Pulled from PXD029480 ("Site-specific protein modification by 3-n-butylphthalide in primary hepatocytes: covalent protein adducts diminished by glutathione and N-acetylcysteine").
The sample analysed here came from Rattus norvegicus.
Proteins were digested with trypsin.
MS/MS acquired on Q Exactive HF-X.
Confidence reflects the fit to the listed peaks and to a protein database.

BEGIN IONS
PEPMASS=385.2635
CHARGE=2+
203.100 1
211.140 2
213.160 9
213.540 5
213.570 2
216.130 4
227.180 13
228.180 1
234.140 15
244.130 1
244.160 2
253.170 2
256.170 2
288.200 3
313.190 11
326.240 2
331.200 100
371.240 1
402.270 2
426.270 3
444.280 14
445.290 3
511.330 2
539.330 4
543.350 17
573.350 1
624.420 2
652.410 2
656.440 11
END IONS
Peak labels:
mz,ion
331.200,y3
444.280,y4
543.350,y5
656.440,y6
326.240,b3
216.130,y2-H2O
313.190,y3-H2O
426.270,y4-H2O
213.160,int(LV)
First choice: ILVLPSK 99%
Formula: C37H68N8O9
Calculated mass: 768.5109 Da
Mass error: +2.0 ppm
Matched intensity: 72%
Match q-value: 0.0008
Protein: Long-chain fatty acid transport protein 5 (Slc27a5, Q9ES38)
Position in protein: 177-183
Organism: Rattus norvegicus
Specificity: one end was not made by the enzyme
Order not shown by the fragments: P5-K7